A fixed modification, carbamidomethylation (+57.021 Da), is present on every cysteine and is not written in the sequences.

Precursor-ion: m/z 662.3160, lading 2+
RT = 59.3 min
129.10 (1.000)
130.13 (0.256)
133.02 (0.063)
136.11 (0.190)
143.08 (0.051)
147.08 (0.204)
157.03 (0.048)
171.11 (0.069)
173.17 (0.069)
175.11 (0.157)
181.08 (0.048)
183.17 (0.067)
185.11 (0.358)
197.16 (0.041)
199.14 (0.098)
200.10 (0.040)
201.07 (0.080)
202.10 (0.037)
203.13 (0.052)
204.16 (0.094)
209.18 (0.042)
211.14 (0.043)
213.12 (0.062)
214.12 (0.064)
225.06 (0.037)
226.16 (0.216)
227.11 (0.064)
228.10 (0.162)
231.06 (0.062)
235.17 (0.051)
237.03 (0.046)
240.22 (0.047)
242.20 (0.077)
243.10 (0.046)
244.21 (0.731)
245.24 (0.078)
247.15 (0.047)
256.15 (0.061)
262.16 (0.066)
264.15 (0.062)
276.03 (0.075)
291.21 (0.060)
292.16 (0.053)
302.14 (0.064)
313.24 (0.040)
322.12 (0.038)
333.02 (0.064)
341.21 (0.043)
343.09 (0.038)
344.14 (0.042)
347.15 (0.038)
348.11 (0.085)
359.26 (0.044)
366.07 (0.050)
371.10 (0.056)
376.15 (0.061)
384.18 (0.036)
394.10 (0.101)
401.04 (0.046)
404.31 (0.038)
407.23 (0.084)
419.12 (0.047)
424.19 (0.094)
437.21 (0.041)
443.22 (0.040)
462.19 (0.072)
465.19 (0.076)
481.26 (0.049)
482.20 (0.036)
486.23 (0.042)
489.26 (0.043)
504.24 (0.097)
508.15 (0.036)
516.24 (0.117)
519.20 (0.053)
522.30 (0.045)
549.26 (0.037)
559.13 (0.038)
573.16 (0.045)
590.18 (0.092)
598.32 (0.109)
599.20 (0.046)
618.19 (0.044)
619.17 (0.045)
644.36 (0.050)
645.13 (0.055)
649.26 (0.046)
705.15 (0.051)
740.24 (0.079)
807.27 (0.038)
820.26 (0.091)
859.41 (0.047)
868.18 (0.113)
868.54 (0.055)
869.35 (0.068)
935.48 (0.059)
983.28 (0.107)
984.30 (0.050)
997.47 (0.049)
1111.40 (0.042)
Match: IVKYDDACDPK, probability 0.99
PTMs: only the fixed ones
Elemental formula: C57H90N14O20S
Explained intensity: 41%
Observed mass: 1322.617 Da
Residues the ladder does not order: I1-V2, C8-D9
What each peak is: 129.10: y1-H2O, 244.21: y2, 185.11: a2, 226.16: y2-H2O, 147.08: y1, 136.11: Y immonium, 983.28: y8, 504.24: b4, 590.18: y5, 820.26: y7, 213.12: b2, 519.20: y4, 705.15: y6, 984.30: y8 isotope, 573.16: y5-NH3, 341.21: b3, 486.23: b4-H2O, 1111.40: y9, 313.24: a3

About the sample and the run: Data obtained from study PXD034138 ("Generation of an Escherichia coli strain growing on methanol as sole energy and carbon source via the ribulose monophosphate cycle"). Source species: Escherichia coli. Sample details: material: cells. For digestion, trypsin was used. Measurements were performed with Orbitrap Fusion Lumos as the instrument. Expect fragment mass errors of up to 0.5 m/z.